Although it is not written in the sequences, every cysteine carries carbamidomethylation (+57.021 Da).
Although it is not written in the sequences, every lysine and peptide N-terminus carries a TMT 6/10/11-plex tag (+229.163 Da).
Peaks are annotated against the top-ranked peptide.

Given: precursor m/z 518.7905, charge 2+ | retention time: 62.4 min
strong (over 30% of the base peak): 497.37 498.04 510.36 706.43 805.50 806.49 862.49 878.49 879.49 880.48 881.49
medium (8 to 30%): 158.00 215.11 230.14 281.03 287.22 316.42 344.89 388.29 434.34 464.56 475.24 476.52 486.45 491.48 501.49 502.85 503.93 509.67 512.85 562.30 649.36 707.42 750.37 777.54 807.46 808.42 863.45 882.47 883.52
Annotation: 388.29: y4, 475.24: y5 +S, 750.37: y7 +FQ, 287.22: b1 +G, 434.34: b2 +F, 562.30: b3 +Q, 649.36: b4 +S, 706.43: b5 +G, 805.50: b6 +V, 862.49: b7 +G, 215.11: y2-NH3, 509.67: prec-H2O++, 707.42: b5 M+1, 806.49: b6 M+1, 863.45: b7 M+1
Matches: {"GFQSGVGR": "99%"}
PTMs: only the fixed ones
Mass error: +0.0 ppm
Bond coverage: 7 of 7
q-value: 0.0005
From protein: Protein AHNAK2 (AHNAK2, Q8IVF2)
Location: 345-352
Protein's organism: Homo sapiens
Measured neutral mass: 1035.566 Da
Order not fixed by the main ion series: none

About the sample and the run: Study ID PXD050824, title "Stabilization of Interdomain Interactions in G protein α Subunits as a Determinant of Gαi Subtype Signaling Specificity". Material from Homo sapiens was analysed. Digestion of the proteins employed trypsin. Peptides were fragmented with CID and the spectra were recorded on Orbitrap Fusion. Fragments were measured at unit resolution, so match them within 0.5 m/z.